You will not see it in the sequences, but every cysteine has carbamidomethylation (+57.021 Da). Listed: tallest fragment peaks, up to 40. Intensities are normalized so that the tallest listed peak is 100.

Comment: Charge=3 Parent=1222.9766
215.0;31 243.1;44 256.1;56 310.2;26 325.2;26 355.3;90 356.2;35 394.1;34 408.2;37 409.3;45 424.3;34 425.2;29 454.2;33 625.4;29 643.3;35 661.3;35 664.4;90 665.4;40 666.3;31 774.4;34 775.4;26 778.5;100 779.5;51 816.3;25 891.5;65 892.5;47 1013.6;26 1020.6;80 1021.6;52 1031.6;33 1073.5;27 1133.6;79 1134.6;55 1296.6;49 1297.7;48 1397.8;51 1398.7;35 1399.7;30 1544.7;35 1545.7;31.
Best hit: EILASFISGLFNFYEDLYFTYLEINPLVVTK(+8) (very high, 99%)
Theoretical neutral mass: 3665.9040 Da; Backbone bonds with an ion: 15 of 30; Organism: Homo sapiens; Precursor neutral mass: 3665.908 Da; Order not fixed by the main ion series: E1-I2, L3-F6, S8-L10, F11-Y18, P26-L27, T30-K31
What each peak is: {"a2": 215.0, "b2": 243.1, "y2": 256.1, "y3": 355.3, "b4-H2O": 409.3, "y4": 454.2, "b6": 661.3, "y6": 664.4, "y6 M+1": 665.4, "b7": 774.4, "y7": 778.5, "y7 M+1": 779.5, "y8": 891.5, "y8 M+1": 892.5, "b10-H2O": 1013.6, "y9": 1020.6, "y9 M+1": 1021.6, "b10": 1031.6, "y10": 1133.6, "y10 M+1": 1134.6, "y11": 1296.6, "y11 M+1": 1297.7, "y12": 1397.8, "y12 M+1": 1398.7, "y13": 1544.7, "y13 M+1": 1545.7}

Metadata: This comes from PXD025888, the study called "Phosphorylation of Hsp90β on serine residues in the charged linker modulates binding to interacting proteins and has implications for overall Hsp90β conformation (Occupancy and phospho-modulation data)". The sample derives from Homo sapiens. Measurements were performed with Orbitrap Fusion as the instrument. Fragment tolerance: 0.5 m/z.